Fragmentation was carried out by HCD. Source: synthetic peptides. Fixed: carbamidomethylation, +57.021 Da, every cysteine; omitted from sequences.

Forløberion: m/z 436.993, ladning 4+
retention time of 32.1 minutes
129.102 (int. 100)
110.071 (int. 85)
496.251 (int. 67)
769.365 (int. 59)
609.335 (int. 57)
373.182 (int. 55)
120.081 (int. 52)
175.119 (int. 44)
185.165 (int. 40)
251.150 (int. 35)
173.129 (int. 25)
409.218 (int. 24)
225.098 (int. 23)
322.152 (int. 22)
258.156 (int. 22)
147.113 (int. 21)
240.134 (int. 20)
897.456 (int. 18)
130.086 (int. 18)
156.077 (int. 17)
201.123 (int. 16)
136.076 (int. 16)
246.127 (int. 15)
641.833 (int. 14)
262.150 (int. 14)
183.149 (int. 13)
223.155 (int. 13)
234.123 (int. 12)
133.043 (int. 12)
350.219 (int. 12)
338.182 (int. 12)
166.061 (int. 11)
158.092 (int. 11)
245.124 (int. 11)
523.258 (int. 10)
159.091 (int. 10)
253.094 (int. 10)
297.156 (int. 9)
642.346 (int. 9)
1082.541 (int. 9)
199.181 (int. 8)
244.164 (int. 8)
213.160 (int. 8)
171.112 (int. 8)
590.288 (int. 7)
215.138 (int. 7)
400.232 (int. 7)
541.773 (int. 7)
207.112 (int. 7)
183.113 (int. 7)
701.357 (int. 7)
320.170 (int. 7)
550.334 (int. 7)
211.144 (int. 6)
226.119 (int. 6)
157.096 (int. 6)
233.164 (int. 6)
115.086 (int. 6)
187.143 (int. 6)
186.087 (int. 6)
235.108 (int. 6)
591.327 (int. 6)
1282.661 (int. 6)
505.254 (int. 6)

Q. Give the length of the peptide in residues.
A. Its length is 15 residues.

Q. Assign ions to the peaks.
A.
immonium H	110.071
immonium F	120.081
immonium C(cam)	133.043
y1-NH3	158.092
int(LG)	171.112
int(SL-CO)	173.129
y1	175.119
int(SL-H2O)	183.113
a2	185.165
int(GQ)	186.087
int(SL)	201.123
int(SF-CO)	207.112
b2	213.160
int(LH-CO)	223.155
int(HS)	225.098
int(SF)	235.108
y2-NH3	245.124
int(LH)	251.150
y2	262.150
int(LHS-H2O)	320.170
int(LHS)	338.182
int(VLH)	350.219
y3	409.218
y4	496.251
y9 2+	541.773
b5	550.334
y5-H2O	591.327
y5	609.335
y11 2+	641.833
y12-H2O 2+	701.357
y6	769.365
y7	897.456
y9	1082.541
y11	1282.661

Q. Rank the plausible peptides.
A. IVLHSLGQKCLSFSR
Match probability: 99%
Next best: -

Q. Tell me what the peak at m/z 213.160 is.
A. m/z 213.160 = b2; the first 2 residues (IV), charge 1+.